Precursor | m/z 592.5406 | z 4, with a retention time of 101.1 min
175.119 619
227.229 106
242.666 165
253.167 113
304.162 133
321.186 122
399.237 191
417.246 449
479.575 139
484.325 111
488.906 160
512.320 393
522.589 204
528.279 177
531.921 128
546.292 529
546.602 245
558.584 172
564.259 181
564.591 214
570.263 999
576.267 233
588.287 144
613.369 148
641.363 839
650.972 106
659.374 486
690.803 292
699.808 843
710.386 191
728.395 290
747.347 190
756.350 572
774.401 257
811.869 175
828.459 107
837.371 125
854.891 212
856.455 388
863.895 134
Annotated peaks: 175.119 y1+, 304.162 y2+, 417.246 y3+, 546.292 y4+, 659.374 y5+, 774.401 y6+, 699.808 y11++, 756.350 y12++, 863.895 y14++, 399.237 b3+, 512.320 b4+, 641.363 b5+, 321.186 b5++, 728.395 b6+, 856.455 b7+, 854.891 b14++, 528.279 y4-H2O+, 690.803 y11-H2O++, 747.347 y12-H2O++, 811.869 y13-NH3++, 253.167 b2-NH3+, 710.386 b6-H2O+, 484.325 a4+, 613.369 a5+, 828.459 a7+, 588.287 prec-NH3++++
Peptide call: IRELESQLSELQEDLELER with a calcium ion in place of two protons (+37.947 Da) (unlocalised), probability 0.90
Source protein: Myosin-9 isoform X1 (myh9b, A0AC58J082)
Position in protein: 1109-1127
Taxon: Danio rerio

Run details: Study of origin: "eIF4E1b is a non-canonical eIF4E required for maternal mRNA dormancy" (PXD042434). The sample was sourced from Danio rerio. Cleavage enzyme: trypsin. These are HCD spectra.